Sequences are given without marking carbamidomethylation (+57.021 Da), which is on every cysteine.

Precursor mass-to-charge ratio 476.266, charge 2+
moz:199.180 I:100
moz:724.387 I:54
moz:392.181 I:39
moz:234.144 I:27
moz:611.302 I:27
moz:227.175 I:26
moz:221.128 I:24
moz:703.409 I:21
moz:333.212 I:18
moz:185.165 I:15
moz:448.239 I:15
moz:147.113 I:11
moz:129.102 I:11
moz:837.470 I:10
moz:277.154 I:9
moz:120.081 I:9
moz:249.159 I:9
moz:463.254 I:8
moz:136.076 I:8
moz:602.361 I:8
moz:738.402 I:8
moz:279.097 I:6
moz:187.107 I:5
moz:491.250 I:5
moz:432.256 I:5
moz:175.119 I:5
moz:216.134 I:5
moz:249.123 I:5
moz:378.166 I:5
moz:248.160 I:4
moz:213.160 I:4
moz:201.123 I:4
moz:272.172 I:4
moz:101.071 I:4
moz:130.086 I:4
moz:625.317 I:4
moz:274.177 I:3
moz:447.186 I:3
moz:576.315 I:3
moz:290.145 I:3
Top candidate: TFTGLSGLR, probability 75%; alternatively none of these, probability 25%
Ion assignments:
imm F 120.08
y1 175.12
a2 221.13
b2 249.12
y4 432.26
y6 602.36
y7 703.41

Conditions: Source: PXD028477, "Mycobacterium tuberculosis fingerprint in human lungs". Species listed for the study: Homo sapiens and Mycobacterium tuberculosis H37Rv. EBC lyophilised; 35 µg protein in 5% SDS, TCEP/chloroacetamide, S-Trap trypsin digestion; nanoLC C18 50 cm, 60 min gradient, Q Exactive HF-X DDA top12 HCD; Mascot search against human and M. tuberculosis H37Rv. Sample details: material: exhaled breath condensate; extract: total protein, trypsin digest. Enzyme used for proteolysis: trypsin. MS instrument: Q Exactive HF-X.